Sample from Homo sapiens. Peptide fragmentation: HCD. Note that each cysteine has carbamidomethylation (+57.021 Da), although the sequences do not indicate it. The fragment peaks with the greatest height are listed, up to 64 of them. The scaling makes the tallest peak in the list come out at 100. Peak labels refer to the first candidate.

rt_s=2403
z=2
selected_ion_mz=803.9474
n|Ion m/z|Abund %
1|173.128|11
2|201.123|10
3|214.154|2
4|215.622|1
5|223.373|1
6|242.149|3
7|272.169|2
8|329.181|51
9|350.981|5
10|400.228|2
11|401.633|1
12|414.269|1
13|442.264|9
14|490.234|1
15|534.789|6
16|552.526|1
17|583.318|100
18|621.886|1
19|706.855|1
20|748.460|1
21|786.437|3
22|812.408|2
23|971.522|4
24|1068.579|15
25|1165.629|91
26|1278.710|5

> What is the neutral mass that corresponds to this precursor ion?
With 1.00728 as the proton mass, (m/z − 1.00728) × 2 = 1605.880 Da.

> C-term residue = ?
That is arginine (R).

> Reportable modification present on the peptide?
No, there is none to report.

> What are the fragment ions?
272.169 → y2 +PR
400.228 → y4 +GA
786.437 → y8
971.522 → y10 +GQ
1068.579 → y11 +P
534.789 → y11^2+
1165.629 → y12 +P
583.318 → y12^2+
1278.710 → y13 +L
201.123 → b2 +SI
329.181 → b3 +Q
442.264 → b4 +L
173.128 → a2
414.269 → a4
214.154 → int(IQ-CO)
242.149 → int(IQ)

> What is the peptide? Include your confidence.
SIQLPPGQSLSVGAPR [99%]

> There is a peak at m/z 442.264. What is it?
At m/z 442.264 the ion is b4, which denotes the first 4 residues (SIQL), charge 1+.